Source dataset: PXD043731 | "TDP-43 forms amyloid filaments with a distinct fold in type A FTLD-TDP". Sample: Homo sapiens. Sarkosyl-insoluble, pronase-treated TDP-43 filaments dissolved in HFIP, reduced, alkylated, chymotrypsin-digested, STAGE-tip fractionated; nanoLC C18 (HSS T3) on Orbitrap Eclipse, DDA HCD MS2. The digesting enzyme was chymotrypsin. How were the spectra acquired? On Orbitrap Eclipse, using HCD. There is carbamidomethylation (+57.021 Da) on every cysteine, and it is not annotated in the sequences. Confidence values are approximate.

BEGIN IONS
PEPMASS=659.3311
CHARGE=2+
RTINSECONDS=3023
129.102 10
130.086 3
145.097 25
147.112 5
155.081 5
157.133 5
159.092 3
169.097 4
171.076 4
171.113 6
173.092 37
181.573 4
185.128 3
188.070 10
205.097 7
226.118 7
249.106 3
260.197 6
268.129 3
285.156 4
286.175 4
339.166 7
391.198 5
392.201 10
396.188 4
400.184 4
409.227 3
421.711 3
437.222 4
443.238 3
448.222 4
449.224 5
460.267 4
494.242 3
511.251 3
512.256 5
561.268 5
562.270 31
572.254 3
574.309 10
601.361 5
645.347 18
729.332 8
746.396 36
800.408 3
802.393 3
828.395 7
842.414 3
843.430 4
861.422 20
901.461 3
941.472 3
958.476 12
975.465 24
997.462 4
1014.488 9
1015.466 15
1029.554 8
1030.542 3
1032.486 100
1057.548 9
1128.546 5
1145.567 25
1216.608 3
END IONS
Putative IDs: {"TAIGNDTANRVW": 0.99}
Calculated mass: 1316.6473 Da; Explained intensity: 63%; Bond coverage: 11 of 11; Source protein: Arf-GAP with GTPase, ANK repeat and PH domain-containing protein 2 (AGAP2, Q99490); Residues: 1000-1011; Measured neutral mass: 1316.648 Da
Peak identities: a2 at 145.097 | b2-18 at 155.081 | int. AI-28 at 157.133 | Imm-W at 159.092 | int. IG at 171.113 | b2 at 173.092 | int. AI at 185.128 | y1 at 205.097 | int. IGN at 285.156 | b3 at 286.175 | int. IGND at 400.184 | y3-17 at 443.238 | y3 at 460.267 | y4 at 574.309 | y5 at 645.347 | y6 at 746.396 | y7 at 861.422 | y8 at 975.465 | b10-17 at 997.462 | b10 at 1014.488 | y9-17 at 1015.466 | y9 at 1032.486 | y10-17 at 1128.546 | y10 at 1145.567 | y11 at 1216.608